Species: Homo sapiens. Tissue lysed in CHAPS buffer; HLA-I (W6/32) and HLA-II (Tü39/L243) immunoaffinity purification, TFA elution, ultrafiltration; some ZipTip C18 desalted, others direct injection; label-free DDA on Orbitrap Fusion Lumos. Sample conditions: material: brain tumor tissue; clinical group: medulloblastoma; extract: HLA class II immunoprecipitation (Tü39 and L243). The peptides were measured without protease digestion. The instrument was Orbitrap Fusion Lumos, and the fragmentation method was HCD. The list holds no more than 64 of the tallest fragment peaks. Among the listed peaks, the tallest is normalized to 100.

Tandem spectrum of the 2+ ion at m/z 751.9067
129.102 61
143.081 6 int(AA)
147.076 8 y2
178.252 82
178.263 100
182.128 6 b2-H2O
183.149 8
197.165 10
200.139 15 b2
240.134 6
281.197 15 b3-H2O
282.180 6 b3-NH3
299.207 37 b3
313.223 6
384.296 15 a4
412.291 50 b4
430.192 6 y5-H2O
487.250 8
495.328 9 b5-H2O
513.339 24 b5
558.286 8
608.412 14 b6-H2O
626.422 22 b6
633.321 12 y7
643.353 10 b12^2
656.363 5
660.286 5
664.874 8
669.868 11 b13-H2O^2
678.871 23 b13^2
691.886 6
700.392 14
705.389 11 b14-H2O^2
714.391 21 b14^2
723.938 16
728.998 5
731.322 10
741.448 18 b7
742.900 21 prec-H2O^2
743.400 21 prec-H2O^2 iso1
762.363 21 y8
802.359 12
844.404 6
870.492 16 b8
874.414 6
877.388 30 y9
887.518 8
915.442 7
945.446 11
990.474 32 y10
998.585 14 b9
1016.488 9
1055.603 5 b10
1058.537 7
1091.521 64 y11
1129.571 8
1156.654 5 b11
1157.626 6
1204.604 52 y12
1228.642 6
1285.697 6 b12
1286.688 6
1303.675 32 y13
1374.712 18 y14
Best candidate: KAVLTIDEKGTEAAG [99%]
Mods: none; Monoisotopic mass: 1501.7988 Da; Bonds covered: 14 of 14; Protein: Alpha-1-antitrypsin (SERPINA1, P01009); Location: 359-373; Protein's organism: Homo sapiens; Precursor neutral mass: 1501.799 Da; Order taken from the database: none